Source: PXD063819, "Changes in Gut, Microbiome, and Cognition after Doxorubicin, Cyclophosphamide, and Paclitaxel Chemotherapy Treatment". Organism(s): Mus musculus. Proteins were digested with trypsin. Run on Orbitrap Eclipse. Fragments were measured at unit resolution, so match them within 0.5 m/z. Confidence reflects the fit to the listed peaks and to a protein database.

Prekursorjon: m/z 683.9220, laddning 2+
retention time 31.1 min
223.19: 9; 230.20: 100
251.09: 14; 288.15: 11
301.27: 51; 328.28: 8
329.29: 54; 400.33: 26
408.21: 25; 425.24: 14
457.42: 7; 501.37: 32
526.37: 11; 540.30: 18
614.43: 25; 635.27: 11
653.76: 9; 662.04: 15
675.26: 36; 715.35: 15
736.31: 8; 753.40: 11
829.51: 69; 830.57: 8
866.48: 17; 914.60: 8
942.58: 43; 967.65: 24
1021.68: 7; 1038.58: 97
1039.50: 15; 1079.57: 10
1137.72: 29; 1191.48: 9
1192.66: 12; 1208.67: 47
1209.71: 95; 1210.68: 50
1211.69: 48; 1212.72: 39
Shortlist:
- (tmt)-VATITNIHLR - confident, 99%
Modified residues: a TMT 6/10/11-plex tag on the N-terminus | Error: -0.1 ppm | Explained intensity: 55% | Cleavages seen: 9 of 9 | Protein: Sucrase-isomaltase, intestinal (Mgam, A0A571BF69) | Protein's organism: Mus musculus | Precursor neutral mass: 1365.829 Da | Residues whose order the peaks leave open: none
Fragment assignments:
y2	288.15
y3	425.24
y6	753.40
y7	866.48
y8	967.65
y9	1038.58
b1	329.29
b2	400.33
b3	501.37
b4	614.43
b5	715.35
b6	829.51
b7	942.58
b8	1079.57
b8++	540.30
b9	1192.66
y3-NH3	408.21
y9-NH3	1021.68
a1	301.27
a7	914.60
precursor-H2O++	675.26
b6 iso1	830.57
y9 iso1	1039.50